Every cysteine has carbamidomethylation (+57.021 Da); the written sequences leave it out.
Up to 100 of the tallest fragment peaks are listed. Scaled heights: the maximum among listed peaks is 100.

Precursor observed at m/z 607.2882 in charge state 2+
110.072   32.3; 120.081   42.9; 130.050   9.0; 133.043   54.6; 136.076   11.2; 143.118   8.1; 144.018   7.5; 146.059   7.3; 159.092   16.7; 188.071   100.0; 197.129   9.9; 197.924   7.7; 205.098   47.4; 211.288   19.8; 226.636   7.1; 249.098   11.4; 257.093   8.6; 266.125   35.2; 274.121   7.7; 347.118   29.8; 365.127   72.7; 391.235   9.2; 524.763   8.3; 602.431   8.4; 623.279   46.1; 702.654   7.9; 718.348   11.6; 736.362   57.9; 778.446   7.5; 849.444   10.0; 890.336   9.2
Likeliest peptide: HQLDEIICW
Estimated probability: 0.99
Other possibilities: -
Elemental formula: C54H80N14O16S
Monoisotopic mass: 1212.5597 Da
From protein: Utrophin (UTRN, P46939)
Residues: 2091-2099
Observed mass: 1212.562 Da
Specificity: one end was not made by the enzyme
Labelled peaks:
mz,ion
110.07,H immonium
133.04,C(cam) immonium
159.09,W immonium
205.10,y1
249.10,b2-NH3
266.13,b2
274.12,IC internal
347.12,y2-H2O
365.13,y2
623.28,b5
718.35,b6-H2O
736.36,b6
849.44,b7

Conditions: This sample is of Homo sapiens origin. Label-free quantitative proteomics of microvessels isolated from human brain samples to measure drug-metabolizing enzymes, transporters and other proteins for use in physiologically based pharmacokinetic models. The samples are individual donor brains. Digested with trypsin. The peptide ions were fragmented by HCD; the mass spectrometer was Q Exactive HF.